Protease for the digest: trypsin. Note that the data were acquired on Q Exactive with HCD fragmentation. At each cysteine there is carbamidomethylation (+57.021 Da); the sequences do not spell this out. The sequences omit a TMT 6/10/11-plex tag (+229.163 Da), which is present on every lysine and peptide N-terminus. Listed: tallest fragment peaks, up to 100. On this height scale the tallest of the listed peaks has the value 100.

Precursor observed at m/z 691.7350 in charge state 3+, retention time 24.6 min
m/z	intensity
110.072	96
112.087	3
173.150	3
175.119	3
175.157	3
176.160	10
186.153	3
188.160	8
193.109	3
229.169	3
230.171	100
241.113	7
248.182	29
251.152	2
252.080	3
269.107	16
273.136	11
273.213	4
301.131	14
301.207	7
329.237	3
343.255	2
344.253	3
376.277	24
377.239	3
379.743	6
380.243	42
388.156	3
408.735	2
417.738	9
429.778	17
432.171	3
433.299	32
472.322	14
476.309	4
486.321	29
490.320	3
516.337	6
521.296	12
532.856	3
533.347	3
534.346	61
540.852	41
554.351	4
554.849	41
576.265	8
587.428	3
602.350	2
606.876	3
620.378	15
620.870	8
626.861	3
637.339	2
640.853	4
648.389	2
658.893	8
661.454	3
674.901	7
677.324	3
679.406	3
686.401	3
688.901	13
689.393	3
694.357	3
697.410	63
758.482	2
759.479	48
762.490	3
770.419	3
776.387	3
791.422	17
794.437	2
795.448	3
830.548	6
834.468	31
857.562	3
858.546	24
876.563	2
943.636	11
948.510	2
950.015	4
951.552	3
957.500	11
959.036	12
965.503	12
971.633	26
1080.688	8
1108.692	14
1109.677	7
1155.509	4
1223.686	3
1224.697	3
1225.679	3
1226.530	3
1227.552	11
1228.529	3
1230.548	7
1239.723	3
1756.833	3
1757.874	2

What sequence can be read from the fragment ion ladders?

The precursor, m/z 691.7350 with charge state 3+, has neutral mass 2072.183 Da.

y ions in order from the C-terminus, measured from water plus a proton (19.018):
y1 376.277: +357.259 = K(+229.16)
y2 433.299: +57.022 = G
y3 534.346: +101.047 = T
y4 697.410: +163.064 = Y
y5 834.468: +137.058 = H
y6 965.503: +131.035 = M
From the last y ion to the intact peptide (MH+): 1107.69 = a gap (residues unknown)

The b ions, taken from the N-terminus, build up from a proton (1.007):
b1 587.428: +586.421 = K(+229.16) with the terminal +229.16
b3 759.479: +172.051 = a gap that could be D + G
b4 858.546: +99.067 = V
b5 971.633: +113.087 = L/I
b6 1108.692: +137.059 = H
b7 1239.723: +131.031 = M

Putting the steps together: K[172.051 Da]VLHMHYTGK. This is not a full sequence. Each L may be isoleucine.

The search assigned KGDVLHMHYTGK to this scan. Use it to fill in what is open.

- GD: calculated 172.048, observed 172.051
Calculated mass 2072.181 Da; observed 2072.183 Da.

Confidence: very strong, 99%
What each peak is: {"376.28": "y1 +K", "433.30": "y2 +G", "534.35": "y3 +T", "697.41": "y4 +Y", "834.47": "y5 +H", "417.74": "y5++", "965.50": "y6 +M", "587.43": "b1 +K", "759.48": "b3 +GD", "380.24": "b3++", "858.55": "b4 +V", "429.78": "b4++", "971.63": "b5 +L", "486.32": "b5++", "1108.69": "b6 +H", "554.85": "b6++", "1239.72": "b7 +M", "688.90": "b8++ +H", "516.34": "y3-H2O", "679.41": "y4-H2O", "408.74": "y5-H2O++", "830.55": "a4", "943.64": "a5", "241.11": "int HM-CO", "251.15": "int LH", "269.11": "int HM", "273.14": "int HY-CO", "301.13": "int HY", "432.17": "int MHY", "110.07": "imm. H", "230.17": "cleaved tag"}